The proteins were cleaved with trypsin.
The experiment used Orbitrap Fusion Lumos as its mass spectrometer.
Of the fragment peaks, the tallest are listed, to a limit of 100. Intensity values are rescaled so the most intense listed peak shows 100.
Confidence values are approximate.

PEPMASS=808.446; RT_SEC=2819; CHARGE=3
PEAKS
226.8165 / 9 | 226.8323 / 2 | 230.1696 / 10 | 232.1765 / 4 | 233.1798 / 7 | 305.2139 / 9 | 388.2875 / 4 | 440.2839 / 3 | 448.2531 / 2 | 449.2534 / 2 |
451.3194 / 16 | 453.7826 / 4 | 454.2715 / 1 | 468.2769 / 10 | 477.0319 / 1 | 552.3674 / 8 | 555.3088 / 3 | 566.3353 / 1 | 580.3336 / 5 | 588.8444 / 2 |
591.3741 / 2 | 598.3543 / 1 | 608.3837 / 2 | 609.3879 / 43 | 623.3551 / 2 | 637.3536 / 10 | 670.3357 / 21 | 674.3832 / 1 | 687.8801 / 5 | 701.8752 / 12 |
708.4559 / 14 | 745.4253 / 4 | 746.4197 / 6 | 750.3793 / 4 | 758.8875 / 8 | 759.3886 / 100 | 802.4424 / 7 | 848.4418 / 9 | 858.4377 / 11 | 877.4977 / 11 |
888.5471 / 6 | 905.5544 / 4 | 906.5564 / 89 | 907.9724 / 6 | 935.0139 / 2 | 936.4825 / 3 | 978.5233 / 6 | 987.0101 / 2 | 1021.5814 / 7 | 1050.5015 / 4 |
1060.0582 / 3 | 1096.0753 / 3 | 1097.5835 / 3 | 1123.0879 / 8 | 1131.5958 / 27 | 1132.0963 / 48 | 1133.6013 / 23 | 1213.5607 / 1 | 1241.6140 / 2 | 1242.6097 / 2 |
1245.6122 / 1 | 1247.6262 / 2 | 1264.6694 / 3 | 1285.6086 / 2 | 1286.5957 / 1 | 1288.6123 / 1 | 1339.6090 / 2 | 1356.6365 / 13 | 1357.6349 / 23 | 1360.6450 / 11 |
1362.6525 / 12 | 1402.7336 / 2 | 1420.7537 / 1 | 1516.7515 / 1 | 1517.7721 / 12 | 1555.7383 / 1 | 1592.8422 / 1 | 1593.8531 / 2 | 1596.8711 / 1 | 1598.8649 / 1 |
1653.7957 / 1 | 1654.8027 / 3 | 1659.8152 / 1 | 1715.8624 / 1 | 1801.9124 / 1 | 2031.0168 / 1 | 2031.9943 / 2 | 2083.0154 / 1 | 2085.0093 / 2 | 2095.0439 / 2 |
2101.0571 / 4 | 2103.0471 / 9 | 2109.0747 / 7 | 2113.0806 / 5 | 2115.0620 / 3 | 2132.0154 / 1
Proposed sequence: (+304.21)-YSN(+0.98)GK(+304.21)NEDPTVGTK(+304.21)
Chance of being right: 99%
Mods: a TMTpro tag on the N-terminus, deamidation on N3, a TMTpro tag on K5 and a TMTpro tag on K14 | Calculated monoisotopic mass: 2422.3162 Da | Share of listed intensity explained: 59% | Cleavages seen: 11 of 13 | From protein: Major outer membrane protein (Bd0427, Q6MQN4) | Residues: 136-149 | Protein's organism: Bdellovibrio bacteriovorus | Residues the ladder does not order: G4-K5, P9-T10
Explained peaks: 759.3886: b8 2+ | 906.5564: y6 | 609.3879: y3 | 1133.6013: y8-NH3 | 670.3357: b3 | 451.3194: y1 | 708.4559: y4 | 1517.7721: b8 | 701.8752: b7 2+ | 877.4977: y11 2+ | 858.4377: b10 2+ | 468.2769: b1 | 637.3536: b6 2+ | 305.2139: whole tag | 552.3674: y2 | 802.4424: prec-H2O 3+ | 1021.5814: y7 | 978.5233: y13 2+ | 907.9724: b11 2+ | 888.5471: y6-H2O | 580.3336: b5 2+ | 750.3793: b8-H2O 2+ | 453.7826: y6 2+ | 1264.6694: y9 | 555.3088: b2 | 936.4825: b12 2+ | 440.2839: a1 | 987.0101: b13 2+ | 935.0139: y12 2+ | 1402.7336: b7 | 591.3741: y3-H2O | 1715.8624: b10